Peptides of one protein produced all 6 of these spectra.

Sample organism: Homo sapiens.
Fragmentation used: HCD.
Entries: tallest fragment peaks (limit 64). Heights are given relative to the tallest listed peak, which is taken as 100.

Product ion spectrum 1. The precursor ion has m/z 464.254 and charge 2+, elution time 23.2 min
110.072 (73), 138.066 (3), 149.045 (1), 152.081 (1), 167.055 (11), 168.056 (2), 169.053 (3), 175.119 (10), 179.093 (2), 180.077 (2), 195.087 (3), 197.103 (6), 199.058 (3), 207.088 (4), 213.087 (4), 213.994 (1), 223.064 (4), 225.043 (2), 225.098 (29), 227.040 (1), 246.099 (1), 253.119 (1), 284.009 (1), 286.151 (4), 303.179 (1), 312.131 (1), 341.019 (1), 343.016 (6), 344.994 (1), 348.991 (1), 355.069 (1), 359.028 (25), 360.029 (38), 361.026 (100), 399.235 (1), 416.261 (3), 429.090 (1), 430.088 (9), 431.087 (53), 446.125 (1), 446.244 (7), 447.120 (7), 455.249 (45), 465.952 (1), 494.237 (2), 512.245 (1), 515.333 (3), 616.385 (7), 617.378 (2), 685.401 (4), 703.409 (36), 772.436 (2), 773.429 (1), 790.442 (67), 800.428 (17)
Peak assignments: 110.072 Imm-H | 175.119 y1 | 197.103 a2 | 207.088 b2-H2O | 225.098 b2 | 286.151 y2-NH3 | 303.179 y2 | 312.131 b3 | 399.235 y3-NH3 | 416.261 y3 | 455.249 prec-H2O²⁺ | 494.237 b5-H2O | 512.245 b5 | 515.333 y4 | 685.401 y6-H2O | 703.409 y6 | 772.436 y7-H2O | 790.442 y7
Top hit: HSSTVLQR
ID confidence: near certain

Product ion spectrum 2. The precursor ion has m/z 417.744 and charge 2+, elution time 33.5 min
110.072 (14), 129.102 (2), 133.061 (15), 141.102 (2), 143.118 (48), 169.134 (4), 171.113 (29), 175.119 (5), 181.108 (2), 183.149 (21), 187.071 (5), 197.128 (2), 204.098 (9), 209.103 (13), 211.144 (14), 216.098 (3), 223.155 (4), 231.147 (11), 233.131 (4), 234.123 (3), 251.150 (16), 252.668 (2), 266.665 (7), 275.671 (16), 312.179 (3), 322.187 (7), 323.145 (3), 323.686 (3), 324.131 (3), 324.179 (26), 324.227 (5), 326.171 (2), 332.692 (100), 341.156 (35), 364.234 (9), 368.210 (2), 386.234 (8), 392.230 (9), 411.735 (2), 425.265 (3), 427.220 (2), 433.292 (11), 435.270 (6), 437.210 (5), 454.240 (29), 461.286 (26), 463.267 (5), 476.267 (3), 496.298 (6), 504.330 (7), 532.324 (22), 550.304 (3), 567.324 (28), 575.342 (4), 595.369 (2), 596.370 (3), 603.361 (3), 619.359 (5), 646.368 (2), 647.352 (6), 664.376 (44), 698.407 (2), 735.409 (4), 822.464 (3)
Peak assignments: 110.072 Imm-H | 133.061 y1 | 143.118 a2 | 171.113 b2 | 181.108 int HA-CO | 183.149 int PL-CO | 187.071 y2-NH3 | 204.098 y2 | 209.103 int HA | 211.144 int PL | 223.155 int LH-CO | 251.150 int LH | 322.187 int LHA | 323.145 y3-H2O | 324.131 y3-NH3 | 324.179 y6-NH3²⁺ | 324.227 int PLL | 332.692 y6²⁺ | 341.156 y3 | 364.234 int LLH | 368.210 y7²⁺ | 435.270 int LLHA | 437.210 y4-NH3 | 454.240 y4 | 461.286 int PLLH | 532.324 int PLLHA | 567.324 y5 | 647.352 y6-NH3 | 664.376 y6 | 735.409 y7
Top hit: VAPLLHAN
ID confidence: near certain

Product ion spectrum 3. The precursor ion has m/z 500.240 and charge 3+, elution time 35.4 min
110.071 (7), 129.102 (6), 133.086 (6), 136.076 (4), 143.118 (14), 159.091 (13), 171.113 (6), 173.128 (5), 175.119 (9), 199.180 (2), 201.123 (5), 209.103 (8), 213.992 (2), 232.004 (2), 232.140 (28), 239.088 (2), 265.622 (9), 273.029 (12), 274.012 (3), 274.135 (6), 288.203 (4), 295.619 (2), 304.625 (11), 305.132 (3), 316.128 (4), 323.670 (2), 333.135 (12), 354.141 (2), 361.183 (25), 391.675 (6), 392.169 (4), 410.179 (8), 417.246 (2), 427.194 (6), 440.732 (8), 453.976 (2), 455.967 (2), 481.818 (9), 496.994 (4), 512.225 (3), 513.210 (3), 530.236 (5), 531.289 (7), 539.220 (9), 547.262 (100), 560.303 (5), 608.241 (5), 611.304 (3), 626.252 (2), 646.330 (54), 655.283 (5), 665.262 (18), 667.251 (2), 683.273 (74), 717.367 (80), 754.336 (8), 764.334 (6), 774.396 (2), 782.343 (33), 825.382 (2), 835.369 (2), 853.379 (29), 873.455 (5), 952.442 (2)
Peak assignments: 110.071 Imm-H | 143.118 int VA-CO | 159.091 Imm-W | 171.113 int VA | 175.119 y1 | 209.103 b2 | 232.140 y2 | 265.622 y4-NH3²⁺ | 274.135 y4²⁺ | 304.625 b6-H2O²⁺ | 305.132 b3-H2O | 316.128 int WE | 323.670 y5²⁺ | 333.135 b7-H2O²⁺ | 361.183 y3 | 391.675 b8²⁺ | 392.169 b4-H2O | 410.179 b4 | 427.194 b9²⁺ | 530.236 y4-NH3 | 539.220 b5 | 547.262 y4 | 608.241 b6-H2O | 626.252 b6 | 646.330 y5 | 655.283 a7 | 665.262 b7-H2O | 683.273 b7 | 717.367 y6 | 764.334 b8-H2O | 782.343 b8 | 825.382 a9 | 835.369 b9-H2O | 853.379 b9 | 873.455 y8 | 952.442 b10
Top hit: HANSESGVAVWEGR
ID confidence: near certain

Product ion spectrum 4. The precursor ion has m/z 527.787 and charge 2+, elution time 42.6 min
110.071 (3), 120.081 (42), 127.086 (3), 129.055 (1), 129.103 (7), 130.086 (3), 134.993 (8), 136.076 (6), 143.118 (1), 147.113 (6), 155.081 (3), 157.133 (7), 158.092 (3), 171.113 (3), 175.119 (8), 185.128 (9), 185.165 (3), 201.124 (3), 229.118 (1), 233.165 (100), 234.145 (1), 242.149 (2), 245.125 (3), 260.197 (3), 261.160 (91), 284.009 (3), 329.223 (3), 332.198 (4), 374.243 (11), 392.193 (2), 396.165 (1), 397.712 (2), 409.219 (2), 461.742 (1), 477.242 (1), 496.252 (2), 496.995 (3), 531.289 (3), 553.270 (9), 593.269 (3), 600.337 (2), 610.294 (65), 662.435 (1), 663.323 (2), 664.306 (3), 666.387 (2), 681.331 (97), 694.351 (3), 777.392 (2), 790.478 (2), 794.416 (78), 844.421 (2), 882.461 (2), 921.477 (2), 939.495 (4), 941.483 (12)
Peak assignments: 120.081 Imm-F | 157.133 int IA-CO | 158.092 y1-NH3 | 175.119 y1 | 185.128 int IA | 233.165 a2 | 242.149 int IAG | 245.125 y2-NH3 | 261.160 b2 | 332.198 int FIA | 374.243 b3 | 392.193 y3-NH3 | 397.712 y8²⁺ | 409.219 y3 | 496.252 y4 | 553.270 y5 | 593.269 y6-NH3 | 610.294 y6 | 663.323 y7-H2O | 664.306 y7-NH3 | 681.331 y7 | 777.392 y8-NH3 | 794.416 y8 | 941.483 y9
Top hit: IFIAGGSFSR
ID confidence: near certain

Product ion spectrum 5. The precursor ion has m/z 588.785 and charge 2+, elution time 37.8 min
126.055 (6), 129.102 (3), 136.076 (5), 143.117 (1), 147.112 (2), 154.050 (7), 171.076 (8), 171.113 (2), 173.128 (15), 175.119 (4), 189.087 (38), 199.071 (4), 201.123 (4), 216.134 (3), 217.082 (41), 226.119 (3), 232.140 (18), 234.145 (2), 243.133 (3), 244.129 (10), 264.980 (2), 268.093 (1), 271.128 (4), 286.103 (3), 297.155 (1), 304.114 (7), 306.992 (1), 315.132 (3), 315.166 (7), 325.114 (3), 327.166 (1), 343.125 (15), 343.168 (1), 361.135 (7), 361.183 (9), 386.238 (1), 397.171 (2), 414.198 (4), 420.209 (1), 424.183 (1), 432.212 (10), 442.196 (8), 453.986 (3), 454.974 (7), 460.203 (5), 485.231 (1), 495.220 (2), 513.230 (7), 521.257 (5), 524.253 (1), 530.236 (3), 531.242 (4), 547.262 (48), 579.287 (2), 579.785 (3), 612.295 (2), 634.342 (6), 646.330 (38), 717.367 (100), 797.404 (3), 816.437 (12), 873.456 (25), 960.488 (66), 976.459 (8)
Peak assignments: 143.117 int VA-CO | 171.113 int VA | 175.119 y1 | 189.087 a2 | 199.071 b2-H2O | 217.082 b2 | 226.119 int SGV-H2O | 232.140 y2 | 244.129 int SGV | 286.103 b3-H2O | 304.114 b3 | 315.166 int SGVA | 343.125 b4-H2O | 343.168 y3-H2O | 361.135 b4 | 361.183 y3 | 432.212 a5 | 442.196 b5-H2O | 460.203 b5 | 513.230 b6-H2O | 530.236 y4-NH3 | 531.242 b6 | 547.262 y4 | 579.785 prec-H2O²⁺ | 612.295 b7-H2O | 646.330 y5 | 717.367 y6 | 816.437 y7 | 873.456 y8 | 960.488 y9
Top hit: SESGVAVWEGR
ID confidence: near certain

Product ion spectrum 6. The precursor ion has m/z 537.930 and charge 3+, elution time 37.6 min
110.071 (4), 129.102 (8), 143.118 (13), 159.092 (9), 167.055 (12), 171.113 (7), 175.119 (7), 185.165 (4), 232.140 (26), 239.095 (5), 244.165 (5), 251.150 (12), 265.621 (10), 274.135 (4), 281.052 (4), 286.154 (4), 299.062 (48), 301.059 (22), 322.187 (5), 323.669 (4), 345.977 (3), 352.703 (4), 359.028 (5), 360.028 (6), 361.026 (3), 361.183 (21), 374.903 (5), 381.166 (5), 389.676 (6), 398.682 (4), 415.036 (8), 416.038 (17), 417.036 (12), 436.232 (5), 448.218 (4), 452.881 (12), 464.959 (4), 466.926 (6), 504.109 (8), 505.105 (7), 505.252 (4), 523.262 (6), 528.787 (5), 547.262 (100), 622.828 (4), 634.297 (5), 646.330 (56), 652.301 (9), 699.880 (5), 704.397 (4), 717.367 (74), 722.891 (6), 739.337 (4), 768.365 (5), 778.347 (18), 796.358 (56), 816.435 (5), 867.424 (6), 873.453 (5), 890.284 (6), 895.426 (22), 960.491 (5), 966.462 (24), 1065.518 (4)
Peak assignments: 110.071 Imm-H | 143.118 int VA-CO | 159.092 Imm-W | 171.113 int VA | 175.119 y1 | 232.140 y2 | 251.150 b2 | 265.621 y4-NH3²⁺ | 274.135 y4²⁺ | 286.154 int VW | 322.187 b3 | 323.669 y5²⁺ | 361.183 y3 | 389.676 b8-H2O²⁺ | 398.682 b8²⁺ | 436.232 b4 | 448.218 b9²⁺ | 505.252 b5-H2O | 523.262 b5 | 547.262 y4 | 634.297 b6-H2O | 646.330 y5 | 652.301 b6 | 717.367 y6 | 739.337 b7 | 768.365 a8 | 778.347 b8-H2O | 796.358 b8 | 816.435 y7 | 873.453 y8 | 895.426 b9 | 960.491 y9 | 966.462 b10
Top hit: LHANSESGVAVWEGR
ID confidence: very likely

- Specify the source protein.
  Kelch-like protein 36 (KLHL36, Q8N4N3).

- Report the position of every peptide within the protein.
  HSSTVLQR (28-35), IFIAGGSFSR (347-356), VAPLLHAN (529-536), LHANSESGVAVWEGR (533-547), HANSESGVAVWEGR (534-547), SESGVAVWEGR (537-547).

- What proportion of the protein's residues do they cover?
  Sequence coverage is 6% (37 of 616 residues).